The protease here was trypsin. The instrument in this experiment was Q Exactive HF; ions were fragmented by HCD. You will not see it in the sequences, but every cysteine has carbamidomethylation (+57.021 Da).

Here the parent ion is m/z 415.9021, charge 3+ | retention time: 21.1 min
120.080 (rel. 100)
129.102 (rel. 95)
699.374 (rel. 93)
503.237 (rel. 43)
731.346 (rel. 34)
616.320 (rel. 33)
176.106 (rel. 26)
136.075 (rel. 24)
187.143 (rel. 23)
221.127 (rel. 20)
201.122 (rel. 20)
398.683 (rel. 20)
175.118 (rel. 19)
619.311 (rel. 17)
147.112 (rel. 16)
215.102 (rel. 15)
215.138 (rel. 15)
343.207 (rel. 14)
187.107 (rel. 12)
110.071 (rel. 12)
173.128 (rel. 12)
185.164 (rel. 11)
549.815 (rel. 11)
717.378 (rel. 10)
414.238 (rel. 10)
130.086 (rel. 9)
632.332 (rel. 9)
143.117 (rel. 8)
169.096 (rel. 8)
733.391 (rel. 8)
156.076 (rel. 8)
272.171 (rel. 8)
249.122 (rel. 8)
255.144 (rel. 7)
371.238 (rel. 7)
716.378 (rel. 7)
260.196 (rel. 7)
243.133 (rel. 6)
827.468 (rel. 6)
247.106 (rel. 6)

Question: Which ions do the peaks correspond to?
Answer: 175.118 (y1+); 699.374 (y6+); 827.468 (y7+); 414.238 (y7++); 549.815 (y10++); 249.122 (b2+); 221.127 (a2+); 120.080 (imm F)

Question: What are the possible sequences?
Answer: FTGLKPAQVER (99%)

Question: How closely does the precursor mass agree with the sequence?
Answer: The expected m/z is 415.9032, making the error -2.6 ppm.